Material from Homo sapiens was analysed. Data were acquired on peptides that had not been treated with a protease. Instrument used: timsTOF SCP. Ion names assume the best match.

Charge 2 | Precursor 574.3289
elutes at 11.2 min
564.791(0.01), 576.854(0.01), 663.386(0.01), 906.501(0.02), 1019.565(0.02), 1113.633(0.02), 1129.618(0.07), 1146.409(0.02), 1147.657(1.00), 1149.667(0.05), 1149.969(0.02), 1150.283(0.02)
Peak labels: 663.39 = y6; 906.50 = y8 +QD; 1019.57 = y9 +L; 1147.66 = precursor
Best candidate: KLQDGSIKMK
Reliability: 0.90
Elemental formula: C49H90N14O15S
Calculated monoisotopic mass: 1146.6431 Da
Precursor mass error: +0.1 ppm
Precursor neutral mass: 1146.643 Da
Residues the ladder does not order: Q3-D4, G5-K10